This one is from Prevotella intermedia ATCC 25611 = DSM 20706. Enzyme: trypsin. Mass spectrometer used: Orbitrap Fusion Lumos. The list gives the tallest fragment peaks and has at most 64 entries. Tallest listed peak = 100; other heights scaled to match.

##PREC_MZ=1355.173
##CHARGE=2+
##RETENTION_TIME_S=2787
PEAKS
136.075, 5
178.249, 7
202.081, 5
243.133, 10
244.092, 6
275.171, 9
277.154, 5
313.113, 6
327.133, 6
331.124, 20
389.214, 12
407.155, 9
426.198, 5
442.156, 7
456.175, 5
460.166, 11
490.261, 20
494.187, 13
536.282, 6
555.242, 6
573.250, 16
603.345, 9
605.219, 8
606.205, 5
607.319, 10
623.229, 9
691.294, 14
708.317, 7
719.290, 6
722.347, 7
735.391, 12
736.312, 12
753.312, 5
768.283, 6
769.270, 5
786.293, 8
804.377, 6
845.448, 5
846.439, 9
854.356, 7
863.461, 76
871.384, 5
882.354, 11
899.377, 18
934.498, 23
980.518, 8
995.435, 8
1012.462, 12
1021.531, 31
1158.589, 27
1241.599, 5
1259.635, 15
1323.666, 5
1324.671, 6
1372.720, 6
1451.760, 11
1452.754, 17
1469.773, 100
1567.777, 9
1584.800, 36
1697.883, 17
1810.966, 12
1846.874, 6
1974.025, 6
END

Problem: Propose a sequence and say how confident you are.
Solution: {"IESNEYYLIDPLTHSAPYLTNGAK": "99%"}

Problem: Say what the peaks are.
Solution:
imm Y 136.075
SN internal 202.081
b2 243.133
NE internal 244.092
y3 275.171
YL internal 277.154
ESN-H2O internal 313.113
YY internal 327.133
ESN internal 331.124
y4 389.214
NEY internal 407.155
b4-H2O 426.198
EYY internal 456.175
ESNE internal 460.166
y5 490.261
SNEY internal 494.187
PLTHS internal 536.282
b5-H2O 555.242
b5 573.250
y6 603.345
PLTHSA internal 607.319
a6 708.317
b6-NH3 719.290
y14++ 735.391
b6 736.312
y8-H2O 845.448
y8-NH3 846.439
y8 863.461
a7 871.384
b7-NH3 882.354
b7 899.377
y9 934.498
b8-NH3 995.435
b8 1012.462
y10 1021.531
y11 1158.589
y12 1259.635
y13 1372.720
y14-H2O 1451.760
y14-NH3 1452.754
y14 1469.773
y15-NH3 1567.777
y15 1584.800
y16 1697.883
y17 1810.966
b16 1846.874
y18 1974.025

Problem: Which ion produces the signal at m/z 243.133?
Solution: The peak at m/z 243.133 is the ion b2, which here means the first 2 residues (IE), charge 1+.

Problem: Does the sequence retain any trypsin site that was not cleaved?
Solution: Missed sites: 0.